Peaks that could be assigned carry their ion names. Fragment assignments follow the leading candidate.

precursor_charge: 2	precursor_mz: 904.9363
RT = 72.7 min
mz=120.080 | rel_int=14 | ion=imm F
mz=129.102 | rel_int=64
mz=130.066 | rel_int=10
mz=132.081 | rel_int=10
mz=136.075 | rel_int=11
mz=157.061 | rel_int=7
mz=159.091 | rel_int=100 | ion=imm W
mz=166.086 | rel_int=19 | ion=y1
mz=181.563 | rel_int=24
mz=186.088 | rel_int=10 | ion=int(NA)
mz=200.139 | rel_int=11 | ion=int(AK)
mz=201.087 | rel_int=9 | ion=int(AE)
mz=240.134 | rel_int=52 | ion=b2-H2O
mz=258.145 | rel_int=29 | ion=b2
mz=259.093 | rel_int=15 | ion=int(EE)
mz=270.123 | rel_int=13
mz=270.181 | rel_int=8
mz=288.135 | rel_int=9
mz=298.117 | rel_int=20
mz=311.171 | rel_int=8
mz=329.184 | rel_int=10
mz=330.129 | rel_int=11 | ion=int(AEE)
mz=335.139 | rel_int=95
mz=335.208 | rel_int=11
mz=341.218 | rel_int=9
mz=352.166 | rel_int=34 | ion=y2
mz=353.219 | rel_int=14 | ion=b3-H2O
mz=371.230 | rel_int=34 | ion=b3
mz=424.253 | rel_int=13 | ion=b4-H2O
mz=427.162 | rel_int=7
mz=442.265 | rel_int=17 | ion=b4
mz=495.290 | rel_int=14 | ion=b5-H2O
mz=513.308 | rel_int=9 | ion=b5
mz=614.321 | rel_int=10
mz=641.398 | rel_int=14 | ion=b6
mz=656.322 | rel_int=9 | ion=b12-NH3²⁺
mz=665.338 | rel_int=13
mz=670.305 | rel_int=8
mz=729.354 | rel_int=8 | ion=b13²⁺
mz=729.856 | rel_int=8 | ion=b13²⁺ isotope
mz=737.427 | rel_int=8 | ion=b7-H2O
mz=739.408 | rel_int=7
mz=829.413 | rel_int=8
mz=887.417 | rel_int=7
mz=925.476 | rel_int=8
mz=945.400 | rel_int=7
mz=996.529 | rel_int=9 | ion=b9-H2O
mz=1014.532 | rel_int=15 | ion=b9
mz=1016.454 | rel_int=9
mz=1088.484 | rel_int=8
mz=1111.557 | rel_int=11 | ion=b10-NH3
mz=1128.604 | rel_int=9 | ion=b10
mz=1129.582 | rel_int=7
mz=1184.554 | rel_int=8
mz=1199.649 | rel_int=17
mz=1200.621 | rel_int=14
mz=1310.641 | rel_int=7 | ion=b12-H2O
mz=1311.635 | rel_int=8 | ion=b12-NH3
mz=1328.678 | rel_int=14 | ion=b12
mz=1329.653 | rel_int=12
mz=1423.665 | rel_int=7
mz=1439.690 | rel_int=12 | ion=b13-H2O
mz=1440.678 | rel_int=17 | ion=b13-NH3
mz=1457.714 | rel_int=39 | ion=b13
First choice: EKLAAKNMQNAEEWF, 99%
PTMs: none; Chemical formula: C80H121N21O25S; Calculated mass: 1807.8563 Da; Precursor mass error: +1.0 ppm; Cleavages seen: 10 of 14; Source protein: Neurofilament light polypeptide (NEFL, P07196); Protein's organism: Homo sapiens; Observed mass: 1807.858 Da

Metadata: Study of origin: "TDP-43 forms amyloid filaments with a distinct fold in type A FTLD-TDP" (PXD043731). The sample derives from Homo sapiens. Protease: chymotrypsin. Mass spectrometer: Orbitrap Eclipse. Fragmentation method: HCD.